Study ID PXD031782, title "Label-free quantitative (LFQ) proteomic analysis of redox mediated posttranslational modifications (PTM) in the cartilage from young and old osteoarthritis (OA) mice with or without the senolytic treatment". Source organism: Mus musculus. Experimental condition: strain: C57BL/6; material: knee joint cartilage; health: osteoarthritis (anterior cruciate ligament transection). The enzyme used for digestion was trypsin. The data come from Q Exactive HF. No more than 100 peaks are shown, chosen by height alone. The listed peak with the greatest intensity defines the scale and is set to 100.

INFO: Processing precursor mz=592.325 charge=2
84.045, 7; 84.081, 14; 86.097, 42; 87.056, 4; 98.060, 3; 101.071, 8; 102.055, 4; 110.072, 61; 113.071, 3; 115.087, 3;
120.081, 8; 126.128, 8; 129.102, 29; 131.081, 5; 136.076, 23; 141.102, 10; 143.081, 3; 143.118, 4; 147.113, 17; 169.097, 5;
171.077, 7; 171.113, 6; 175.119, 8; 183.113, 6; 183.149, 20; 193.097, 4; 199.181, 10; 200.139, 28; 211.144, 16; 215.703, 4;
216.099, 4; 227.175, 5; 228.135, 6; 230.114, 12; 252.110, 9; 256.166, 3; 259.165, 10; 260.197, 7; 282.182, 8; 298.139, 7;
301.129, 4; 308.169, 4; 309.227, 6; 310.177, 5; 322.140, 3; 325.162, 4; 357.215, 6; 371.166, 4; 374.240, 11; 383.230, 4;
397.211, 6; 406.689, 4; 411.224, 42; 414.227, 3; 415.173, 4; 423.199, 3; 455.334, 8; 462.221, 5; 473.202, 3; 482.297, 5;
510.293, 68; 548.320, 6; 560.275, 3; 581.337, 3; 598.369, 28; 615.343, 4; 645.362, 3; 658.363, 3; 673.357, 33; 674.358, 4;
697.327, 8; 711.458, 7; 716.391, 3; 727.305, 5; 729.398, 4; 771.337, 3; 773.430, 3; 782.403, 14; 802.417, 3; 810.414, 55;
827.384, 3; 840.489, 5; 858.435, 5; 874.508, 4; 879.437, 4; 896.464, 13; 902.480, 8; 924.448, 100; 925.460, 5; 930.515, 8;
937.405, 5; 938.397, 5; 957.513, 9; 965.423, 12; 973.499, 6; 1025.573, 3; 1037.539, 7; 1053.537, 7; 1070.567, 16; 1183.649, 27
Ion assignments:
175.119	y1
598.369	y5
711.458	y6
840.489	y7
1025.573	y9
216.099	b2
473.202	b4
782.403	b7
896.464	b8
581.337	y5-NH3
879.437	b8-NH3
131.081	a1
1183.649	p
84.045	imm. E-H2O
86.097	imm. L/I
87.056	imm. N
101.071	imm. Q
102.055	imm. E
Interpretation: (+57.02)-TGQEIPVNLR, 35%